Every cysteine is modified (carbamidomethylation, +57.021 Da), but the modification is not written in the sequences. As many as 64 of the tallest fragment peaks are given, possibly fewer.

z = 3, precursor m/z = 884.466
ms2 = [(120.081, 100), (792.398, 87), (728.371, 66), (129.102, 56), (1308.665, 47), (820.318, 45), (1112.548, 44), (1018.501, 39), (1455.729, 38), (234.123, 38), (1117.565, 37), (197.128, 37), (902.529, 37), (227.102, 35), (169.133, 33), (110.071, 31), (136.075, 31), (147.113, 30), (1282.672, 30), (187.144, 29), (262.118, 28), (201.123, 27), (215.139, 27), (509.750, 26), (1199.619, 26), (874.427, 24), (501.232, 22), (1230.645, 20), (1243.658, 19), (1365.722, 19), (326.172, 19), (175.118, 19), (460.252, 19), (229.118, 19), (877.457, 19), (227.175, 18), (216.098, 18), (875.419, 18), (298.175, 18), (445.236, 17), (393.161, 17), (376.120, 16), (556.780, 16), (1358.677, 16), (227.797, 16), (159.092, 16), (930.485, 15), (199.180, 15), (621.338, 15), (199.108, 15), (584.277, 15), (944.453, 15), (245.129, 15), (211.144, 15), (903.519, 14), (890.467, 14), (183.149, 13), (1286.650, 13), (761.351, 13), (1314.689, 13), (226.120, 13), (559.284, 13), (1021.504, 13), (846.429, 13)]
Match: HIADLAGNPEVILPVPAFNVINGGSH
Probability: 0.90
PTMs: none; Molecular formula: C120H187N33O35; Backbone bonds with an ion: 9 of 25; Measured neutral mass: 2650.376 Da
Peak labels: y6 (584.28) | y9 (944.45) | y11 (1112.55) | y11^2 (556.78) | y13 (1308.67) | b6 (621.34) | b8 (792.40) | b10 (1018.50) | b10^2 (509.75) | b11 (1117.57) | b11^2 (559.28) | b12 (1230.65) | b10-NH3^2 (501.23) | int. PEV (326.17) | immonium H (110.07) | immonium F (120.08)

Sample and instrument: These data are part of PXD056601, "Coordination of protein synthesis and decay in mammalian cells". Biological source: Mus musculus. The digestion used trypsin. Run on Orbitrap Exploris 480, fragmented with HCD.